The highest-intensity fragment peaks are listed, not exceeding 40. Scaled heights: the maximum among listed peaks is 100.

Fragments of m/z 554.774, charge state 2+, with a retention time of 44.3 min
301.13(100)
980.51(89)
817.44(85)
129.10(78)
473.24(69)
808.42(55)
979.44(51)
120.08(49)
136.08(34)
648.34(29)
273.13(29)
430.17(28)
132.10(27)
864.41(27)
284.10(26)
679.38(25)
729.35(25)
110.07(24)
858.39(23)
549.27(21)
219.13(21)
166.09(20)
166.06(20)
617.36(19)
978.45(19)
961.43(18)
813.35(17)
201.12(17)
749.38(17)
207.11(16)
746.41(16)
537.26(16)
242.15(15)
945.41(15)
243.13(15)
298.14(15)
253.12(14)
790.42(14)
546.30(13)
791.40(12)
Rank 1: YHEGKSFQL
Probability correct: 0.99
PTMs: none
Elemental formula: C51H73N13O15
Calculated mass: 1107.5349 Da
Share of listed intensity explained: 40%
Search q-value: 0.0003
Protein match: Ras association domain-containing protein 4 (RASSF4, Q9H2L5)
Residues: 34-42
Measured neutral mass: 1107.533 Da
Order not fixed by the main ion series: G4-Q8
Fragment assignments: 301.13 b2; 473.24 y8²⁺; 808.42 y7; 120.08 imm F; 136.08 imm Y; 273.13 a2; 430.17 b3; 132.10 y1; 679.38 y6; 110.07 imm H; 242.15 y2-H2O; 243.13 y2-NH3; 790.42 y7-H2O

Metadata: Derived from Homo sapiens. Sample conditions: extract: HLA-I bound peptides (immunoprecipitation). Proteolytic digestion was not part of the sample preparation. Note that the data were acquired on Orbitrap Fusion Lumos with HCD fragmentation.